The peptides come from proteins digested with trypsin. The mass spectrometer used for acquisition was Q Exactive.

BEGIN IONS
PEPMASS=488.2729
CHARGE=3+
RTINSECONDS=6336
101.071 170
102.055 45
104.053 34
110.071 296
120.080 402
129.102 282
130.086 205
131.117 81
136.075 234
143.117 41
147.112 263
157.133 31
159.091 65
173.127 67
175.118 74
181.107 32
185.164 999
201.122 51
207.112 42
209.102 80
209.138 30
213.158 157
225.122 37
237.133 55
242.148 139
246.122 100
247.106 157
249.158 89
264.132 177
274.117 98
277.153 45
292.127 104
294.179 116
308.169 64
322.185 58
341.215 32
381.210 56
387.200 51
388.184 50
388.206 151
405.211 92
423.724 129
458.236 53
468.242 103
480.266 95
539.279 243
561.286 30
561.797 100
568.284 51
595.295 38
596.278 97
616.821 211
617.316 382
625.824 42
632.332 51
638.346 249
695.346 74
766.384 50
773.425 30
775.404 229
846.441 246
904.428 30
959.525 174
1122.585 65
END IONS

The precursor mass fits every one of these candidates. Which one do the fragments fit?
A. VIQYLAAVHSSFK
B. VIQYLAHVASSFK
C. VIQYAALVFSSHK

Best fit: B
The counts of b and y ions that match are 15 for A, 17 for B and 9 for C.

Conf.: 0.99
Ions assigned:
y1	147.112
y2	294.179
y3	381.210
y4	468.242
y5	539.279
y6	638.346
y7	775.404
y7^2	388.206
y8	846.441
y8^2	423.724
y9	959.525
y9^2	480.266
y10	1122.585
y10^2	561.797
y11^2	625.824
b2	213.158
b3	341.215
y1-18	129.102
y1-17	130.086
y2-17	277.153
y11-18^2	616.821
y11-17^2	617.316
a2	185.164
internal AH-28	181.107
internal AH	209.102
internal HV-28	209.138
internal HV	237.133
internal IQ	242.148
internal QY-28	264.132
internal QY	292.127
internal AHV	308.169
internal LAH	322.185
internal IQY	405.211
imm(Q)	101.071
imm(H)	110.071
imm(F)	120.080
imm(Y)	136.075